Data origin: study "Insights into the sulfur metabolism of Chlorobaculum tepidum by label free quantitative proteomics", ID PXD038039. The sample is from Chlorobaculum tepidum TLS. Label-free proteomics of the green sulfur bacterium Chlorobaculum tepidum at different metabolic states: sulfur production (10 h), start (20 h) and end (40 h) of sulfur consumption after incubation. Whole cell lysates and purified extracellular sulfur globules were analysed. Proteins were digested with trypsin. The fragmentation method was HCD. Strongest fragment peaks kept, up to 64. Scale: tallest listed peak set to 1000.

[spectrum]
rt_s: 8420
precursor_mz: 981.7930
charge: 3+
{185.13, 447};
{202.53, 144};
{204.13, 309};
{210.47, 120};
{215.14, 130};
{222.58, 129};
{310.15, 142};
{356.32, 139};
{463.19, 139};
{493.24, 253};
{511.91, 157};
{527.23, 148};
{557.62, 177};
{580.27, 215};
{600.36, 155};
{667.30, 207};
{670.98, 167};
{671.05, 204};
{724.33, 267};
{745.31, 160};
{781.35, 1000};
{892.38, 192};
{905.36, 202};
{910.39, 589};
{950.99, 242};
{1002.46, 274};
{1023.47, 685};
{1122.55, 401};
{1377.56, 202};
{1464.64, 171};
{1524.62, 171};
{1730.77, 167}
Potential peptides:
  ALFGSNDVTTAHSDYEIVLEGGSSSW[Oxidation]GK (40%)
  something else (60%)
Observed mass: 2942.357 Da
Ion assignments: 185.13 = b2, 204.13 = y2, 310.15 = internal-TAH, 493.24 = y4, 580.27 = y5, 667.30 = y6, 724.33 = y7, 781.35 = y8, 892.38 = y9-H2O, 910.39 = y9, 1023.47 = y10, 1122.55 = y11